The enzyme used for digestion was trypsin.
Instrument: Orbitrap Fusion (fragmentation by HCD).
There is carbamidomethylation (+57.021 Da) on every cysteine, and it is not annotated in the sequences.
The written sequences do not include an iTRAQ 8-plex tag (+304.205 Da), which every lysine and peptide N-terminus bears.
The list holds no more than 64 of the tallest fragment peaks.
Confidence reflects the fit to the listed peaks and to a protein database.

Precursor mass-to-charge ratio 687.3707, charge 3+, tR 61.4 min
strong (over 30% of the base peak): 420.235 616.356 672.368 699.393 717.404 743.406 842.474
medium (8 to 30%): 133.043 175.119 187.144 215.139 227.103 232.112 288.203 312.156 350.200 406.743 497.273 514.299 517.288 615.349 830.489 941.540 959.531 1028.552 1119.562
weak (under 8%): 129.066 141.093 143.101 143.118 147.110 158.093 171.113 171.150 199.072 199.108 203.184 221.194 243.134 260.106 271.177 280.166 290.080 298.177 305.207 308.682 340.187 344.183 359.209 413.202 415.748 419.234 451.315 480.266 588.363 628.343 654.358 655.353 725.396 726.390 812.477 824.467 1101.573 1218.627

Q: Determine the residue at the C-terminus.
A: Arginine (R)

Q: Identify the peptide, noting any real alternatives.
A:
  DPVTLECVVAGTPELR	0.99

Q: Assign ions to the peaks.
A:
129.066 int AG
133.043 immonium C(cam)
143.118 int VA-CO
158.093 y1-NH3
171.113 int VA
175.119 y1
187.144 int TL-CO
199.108 int TP
215.139 int TL
227.103 int PE
232.112 int CV-CO
243.134 int LE
260.106 int CV
271.177 y2-NH3
280.166 int PVT-H2O
288.203 y2
290.080 int EC
298.177 int PVT
340.187 int PEL
344.183 int TLE
420.235 b1
497.273 y4-NH3
514.299 y4
517.288 b2
588.363 a3
615.349 y5
616.356 b3
654.358 y6-H2O
672.368 y6
699.393 b4-H2O
717.404 b4
725.396 y7-H2O
726.390 y7-NH3
743.406 y7
812.477 b5-H2O
824.467 y8-H2O
830.489 b5
842.474 y8
941.540 y9
959.531 b6
1101.573 y10
1119.562 b7
1218.627 b8